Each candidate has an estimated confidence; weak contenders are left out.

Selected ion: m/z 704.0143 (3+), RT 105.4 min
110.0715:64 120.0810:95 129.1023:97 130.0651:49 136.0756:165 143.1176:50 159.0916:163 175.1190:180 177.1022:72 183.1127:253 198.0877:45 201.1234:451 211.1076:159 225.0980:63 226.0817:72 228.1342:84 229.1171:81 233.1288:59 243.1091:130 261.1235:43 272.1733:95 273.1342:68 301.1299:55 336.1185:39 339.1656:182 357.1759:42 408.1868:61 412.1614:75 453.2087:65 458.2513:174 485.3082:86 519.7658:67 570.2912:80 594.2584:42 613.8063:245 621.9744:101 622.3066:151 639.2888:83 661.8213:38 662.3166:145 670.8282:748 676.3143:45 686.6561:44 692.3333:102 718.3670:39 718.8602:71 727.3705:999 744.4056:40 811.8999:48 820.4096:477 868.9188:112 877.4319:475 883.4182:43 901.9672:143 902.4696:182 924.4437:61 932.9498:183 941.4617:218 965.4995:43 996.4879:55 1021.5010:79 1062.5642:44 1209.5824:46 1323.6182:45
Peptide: EVQNWLNSTGGYFRPWR, 99%
Modified residues: none; Formula: C97H136N28O26; Calculated mass: 2109.0181 Da; Precursor mass error: +1.4 ppm; Backbone bonds with an ion: 10 of 16; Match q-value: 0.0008; Source protein: Uncharacterized protein (GEV33_004756, A0A8J6HFV5); Protein positions: 1280-1296; Organism: Tenebrio molitor; Precursor neutral mass: 2109.021 Da
Peak assignments: 120.0810 -> imm(F); 136.0756 -> imm(Y); 159.0916 -> imm(W); 175.1190 -> y1; 201.1234 -> a2; 211.1076 -> b2-H2O; 228.1342 -> int. VQ; 229.1171 -> b2; 243.1091 -> int. QN; 273.1342 -> int. NW-CO; 301.1299 -> int. NW; 339.1656 -> b3-H2O; 357.1759 -> b3; 453.2087 -> b4-H2O; 458.2513 -> y3; 519.7658 -> y8 2+; 570.2912 -> y9 2+; 613.8063 -> y10 2+; 639.2888 -> b5-H2O; 661.8213 -> y11-H2O 2+; 662.3166 -> y11-NH3 2+; 670.8282 -> y11 2+; 718.3670 -> y12-H2O 2+; 718.8602 -> y12-NH3 2+; 727.3705 -> y12 2+; 811.8999 -> y13-NH3 2+; 820.4096 -> y13 2+; 868.9188 -> y14-NH3 2+; 877.4319 -> y14 2+; 932.9498 -> y15-NH3 2+; 941.4617 -> y15 2+; 1021.5010 -> y8-NH3; 1209.5824 -> y10-NH3; 1323.6182 -> y11-NH3

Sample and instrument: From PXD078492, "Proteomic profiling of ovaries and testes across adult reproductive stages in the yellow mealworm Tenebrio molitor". The sample under study is from Tenebrio molitor. The sample: material: ovary; time: 1 days post-eclosion. The peptides come from proteins digested with trypsin. Fragmentation: HCD; instrument: Q Exactive HF.